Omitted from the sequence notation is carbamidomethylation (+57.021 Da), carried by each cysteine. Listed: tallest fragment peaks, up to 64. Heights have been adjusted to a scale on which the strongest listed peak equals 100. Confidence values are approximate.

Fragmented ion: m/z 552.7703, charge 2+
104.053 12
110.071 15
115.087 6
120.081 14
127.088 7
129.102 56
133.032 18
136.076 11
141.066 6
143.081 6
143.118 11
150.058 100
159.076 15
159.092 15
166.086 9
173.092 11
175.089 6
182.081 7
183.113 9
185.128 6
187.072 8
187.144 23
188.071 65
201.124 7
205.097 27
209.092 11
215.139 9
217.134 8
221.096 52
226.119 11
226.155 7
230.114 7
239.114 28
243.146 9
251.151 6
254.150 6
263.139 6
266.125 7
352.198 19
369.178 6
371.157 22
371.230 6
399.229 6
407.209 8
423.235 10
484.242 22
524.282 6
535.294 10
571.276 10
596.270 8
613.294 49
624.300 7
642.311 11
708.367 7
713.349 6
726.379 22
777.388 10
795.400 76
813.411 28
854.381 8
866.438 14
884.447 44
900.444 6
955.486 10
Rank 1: KNPSGELSAAM
Chance of being right: 99%
Mods: none
Termini: one end was not made by the enzyme
Order taken from the database: K1-N2, P3-E6
Fragment ions:
m/z 150.058: y1
m/z 221.096: y2
m/z 243.146: b2
m/z 613.294: b6
m/z 726.379: b7
m/z 813.411: b8
m/z 407.209: b8^2+
m/z 884.447: b9
m/z 955.486: b10
m/z 226.119: b2-17
m/z 596.270: b6-17
m/z 708.367: b7-18
m/z 795.400: b8-18
m/z 866.438: b9-18
m/z 115.087: internal AA-28
m/z 141.066: internal SA-18
m/z 143.081: internal AA
m/z 159.076: internal SA
m/z 183.113: internal LS-18
m/z 187.072: internal GE
m/z 201.124: internal LS
m/z 230.114: internal SAA
m/z 371.157: internal PSGE
m/z 484.242: internal PSGEL
m/z 571.276: internal PSGELS
m/z 104.053: imm. M

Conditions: This sample is of Caenorhabditis elegans origin. Recorded for this sample: strain: syp-4::ha(ie29); gfp::cosa-1(meIs8); genotype: HA-tagged SYP-4, GFP-tagged COSA-1; material: meiotic nuclei from germline; time: young adult (48 hours after L1); medium: peptone-enriched nematode growth medium with E. coli OP50; treatment: bait: anti-HA antibody (SYP-4::HA); extract: anti-HA immunoprecipitation, in-gel digestion. Protein digestion was performed with chymotrypsin.